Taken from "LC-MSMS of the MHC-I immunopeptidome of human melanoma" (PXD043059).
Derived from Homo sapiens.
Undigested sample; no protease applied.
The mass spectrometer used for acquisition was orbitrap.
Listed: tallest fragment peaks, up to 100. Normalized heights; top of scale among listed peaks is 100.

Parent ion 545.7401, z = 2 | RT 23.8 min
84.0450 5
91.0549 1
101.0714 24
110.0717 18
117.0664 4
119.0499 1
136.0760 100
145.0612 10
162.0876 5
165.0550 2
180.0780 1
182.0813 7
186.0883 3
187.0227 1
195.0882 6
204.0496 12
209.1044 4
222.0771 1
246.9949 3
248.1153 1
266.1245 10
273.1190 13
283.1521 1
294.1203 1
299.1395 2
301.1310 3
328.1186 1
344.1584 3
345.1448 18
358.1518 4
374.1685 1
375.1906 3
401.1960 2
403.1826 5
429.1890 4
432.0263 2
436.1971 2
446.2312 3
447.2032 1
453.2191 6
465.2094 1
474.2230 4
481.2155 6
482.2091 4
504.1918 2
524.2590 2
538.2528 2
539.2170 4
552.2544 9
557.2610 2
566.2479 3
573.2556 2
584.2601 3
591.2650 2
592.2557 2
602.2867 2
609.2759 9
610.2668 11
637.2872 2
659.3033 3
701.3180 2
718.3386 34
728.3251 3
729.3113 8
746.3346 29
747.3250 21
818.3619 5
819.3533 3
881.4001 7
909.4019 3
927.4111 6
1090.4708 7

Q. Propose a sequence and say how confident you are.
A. SGQAHAGHYY
Confidence: 0.99

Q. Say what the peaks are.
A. 182.0813 -> y1 +Y; 345.1448 -> y2 +Y; 482.2091 -> y3 +H; 610.2668 -> y5 +AG; 747.3250 -> y6 +H; 374.1685 -> y6^2; 818.3619 -> y7 +A; 145.0612 -> b2 +SG; 273.1190 -> b3 +Q; 344.1584 -> b4 +A; 481.2155 -> b5 +H; 552.2544 -> b6 +A; 609.2759 -> b7 +G; 746.3346 -> b8 +H; 909.4019 -> b9 +Y; 591.2650 -> b7-18; 592.2557 -> b7-17; 728.3251 -> b8-18; 729.3113 -> b8-17; 117.0664 -> a2; 453.2191 -> a5; 524.2590 -> a6; 718.3386 -> a8; 881.4001 -> a9; 1090.4708 -> precursor; 186.0883 -> int(GQ); 195.0882 -> int(GH); 209.1044 -> int(AH); 266.1245 -> int(HAG); 301.1310 -> int(HY); 358.1518 -> int(GHY); 403.1826 -> int(HAGH); 429.1890 -> int(AGHY); 84.0450 -> imm Q-17; 101.0714 -> imm Q; 110.0717 -> imm H; 136.0760 -> imm Y

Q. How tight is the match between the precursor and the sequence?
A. Calc. m/z 545.7387, error +2.6 ppm.

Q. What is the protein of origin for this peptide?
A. Ubiquitin carboxyl-terminal hydrolase 24 (USP24, Q9UPU5), residues 1963 to 1972.

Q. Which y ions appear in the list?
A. y1, y2, y3, y5, y6 and y7.